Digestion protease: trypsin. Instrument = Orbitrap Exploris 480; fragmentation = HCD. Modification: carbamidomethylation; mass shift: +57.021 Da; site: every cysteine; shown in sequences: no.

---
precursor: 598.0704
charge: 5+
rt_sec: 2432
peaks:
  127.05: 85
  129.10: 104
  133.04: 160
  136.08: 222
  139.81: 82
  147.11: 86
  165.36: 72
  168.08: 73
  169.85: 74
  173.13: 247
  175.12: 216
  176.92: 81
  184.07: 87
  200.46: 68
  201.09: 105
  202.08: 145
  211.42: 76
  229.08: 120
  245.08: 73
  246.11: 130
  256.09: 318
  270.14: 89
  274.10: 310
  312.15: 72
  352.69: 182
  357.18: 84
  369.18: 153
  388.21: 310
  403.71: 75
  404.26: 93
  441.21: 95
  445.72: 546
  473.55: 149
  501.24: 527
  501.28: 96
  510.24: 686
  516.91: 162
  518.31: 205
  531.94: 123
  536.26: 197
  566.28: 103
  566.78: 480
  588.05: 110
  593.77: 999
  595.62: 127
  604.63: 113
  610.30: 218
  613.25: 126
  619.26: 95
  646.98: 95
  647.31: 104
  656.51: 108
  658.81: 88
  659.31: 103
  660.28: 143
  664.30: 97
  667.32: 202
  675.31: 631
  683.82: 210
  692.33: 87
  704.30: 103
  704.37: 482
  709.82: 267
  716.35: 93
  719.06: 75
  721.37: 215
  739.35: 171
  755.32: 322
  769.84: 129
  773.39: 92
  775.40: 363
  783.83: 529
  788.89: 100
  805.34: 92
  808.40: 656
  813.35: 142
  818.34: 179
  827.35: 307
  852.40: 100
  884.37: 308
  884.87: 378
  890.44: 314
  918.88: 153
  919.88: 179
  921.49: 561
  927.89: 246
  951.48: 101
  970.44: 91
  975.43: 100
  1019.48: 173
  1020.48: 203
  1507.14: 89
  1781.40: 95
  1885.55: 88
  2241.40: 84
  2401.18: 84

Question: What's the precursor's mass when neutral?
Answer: Using (m/z − 1.00728) × 5, the mass is 2985.316 Da.

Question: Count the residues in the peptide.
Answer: Length: 26 residues.

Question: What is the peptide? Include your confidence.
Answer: VSENRDRVDDYCGSNSLEDAGENTKR
ID confidence: very high

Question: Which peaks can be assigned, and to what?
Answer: 593.77 b10^2; 510.24 y9^2; 675.31 b11^2; 445.72 y8^2; 783.83 b13^2; 501.24 y9-H2O^2; 704.37 y6; 566.78 y10^2; 884.87 b15^2 13C; 775.40 y7; 755.32 b12^2; 890.44 y8; 388.21 y7^2; 884.37 b15^2; 827.35 b14^2; 927.89 b16^2; 136.08 Imm-Y; 610.30 y11^2; 175.12 y1; 518.31 y4; 1020.48 y9 13C; 667.32 y12^2; 536.26 b9^2; 352.69 y6^2; 818.34 b14-H2O^2; 1019.48 y9; 739.35 y14^2; 133.04 Imm-C(cam); 918.88 b16-H2O^2; 202.08 int. SN; 659.31 y12-NH3^2 13C; 975.43 b17-H2O^2; 501.28 y4-NH3; 404.26 y3; 658.81 y12-NH3^2; 184.07 int. SN-H2O; 245.08 int. ED

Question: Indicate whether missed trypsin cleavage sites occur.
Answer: Missed after R5, R7 and K25; count 3.

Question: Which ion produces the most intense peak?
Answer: What appears at m/z 593.77 is b10^2, namely the first 10 residues (VSENRDRVDD), charge 2+.

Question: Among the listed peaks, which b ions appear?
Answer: b9, b10, b11, b12, b13, b14, b15 and b16.